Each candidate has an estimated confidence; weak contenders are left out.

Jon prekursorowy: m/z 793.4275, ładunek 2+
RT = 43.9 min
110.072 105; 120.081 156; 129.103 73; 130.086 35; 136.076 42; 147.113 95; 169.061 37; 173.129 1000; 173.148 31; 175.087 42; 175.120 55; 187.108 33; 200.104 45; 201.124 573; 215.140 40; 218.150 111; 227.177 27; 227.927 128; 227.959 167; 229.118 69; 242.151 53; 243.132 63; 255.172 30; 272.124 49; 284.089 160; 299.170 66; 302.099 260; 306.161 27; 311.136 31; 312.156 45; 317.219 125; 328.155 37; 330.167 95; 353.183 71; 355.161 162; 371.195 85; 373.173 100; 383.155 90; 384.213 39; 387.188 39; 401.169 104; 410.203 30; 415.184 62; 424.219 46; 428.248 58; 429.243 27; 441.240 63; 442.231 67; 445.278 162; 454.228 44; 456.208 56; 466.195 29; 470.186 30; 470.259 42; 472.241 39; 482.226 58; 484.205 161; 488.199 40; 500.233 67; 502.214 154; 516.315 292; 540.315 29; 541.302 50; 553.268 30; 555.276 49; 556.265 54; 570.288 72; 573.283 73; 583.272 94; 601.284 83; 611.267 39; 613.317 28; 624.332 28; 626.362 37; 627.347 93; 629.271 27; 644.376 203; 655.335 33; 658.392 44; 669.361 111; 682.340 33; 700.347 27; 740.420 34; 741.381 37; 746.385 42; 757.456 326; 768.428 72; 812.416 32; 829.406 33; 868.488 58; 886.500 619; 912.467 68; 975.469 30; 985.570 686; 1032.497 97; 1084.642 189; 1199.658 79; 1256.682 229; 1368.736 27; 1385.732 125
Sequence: SLEGDVVELQAQVAK
Probability: 0.99
Modifications: none; Chemical formula: C68H116N18O25; Monoisotopic mass: 1584.8359 Da; Precursor mass error: +2.9 ppm; Matched intensity: 70%; Bond coverage: 13 of 14; Order taken from the database: S1-L2
Ion assignments:
- y1-H2O, 129.103
- y1-NH3, 130.086
- y1, 147.113
- a2, 173.129
- int(QA), 200.104
- b2, 201.124
- int(LE-CO), 215.140
- y2, 218.150
- int(VE), 229.118
- int(LQ), 242.151
- int(LE), 243.132
- int(GDV), 272.124
- int(EGD-H2O), 284.089
- int(AQV), 299.170
- int(EGD), 302.099
- b3-H2O, 312.156
- y3, 317.219
- b3, 330.167
- int(ELQ-H2O), 353.183
- int(ELQ), 371.195
- b4, 387.188
- int(EGDV), 401.169
- int(LEGD), 415.184
- y4-NH3, 428.248
- int(ELQA), 442.231
- y4, 445.278
- int(VELQ), 470.259
- b5-H2O, 484.205
- b5, 502.214
- y5, 516.315
- b6-H2O, 583.272
- b6, 601.284
- y6-NH3, 627.347
- y6, 644.376
- b7-H2O, 682.340
- b7, 700.347
- y7, 757.456
- y8-H2O, 868.488
- y8, 886.500
- y9, 985.570
- y10, 1084.642
- y11, 1199.658
- y12, 1256.682
- y13, 1385.732

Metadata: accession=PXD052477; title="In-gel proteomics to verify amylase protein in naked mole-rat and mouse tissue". The study's record names Mus musculus and Heterocephalus glaber. The protease here was trypsin. MS instrument: Orbitrap Exploris 480 | fragmentation: HCD.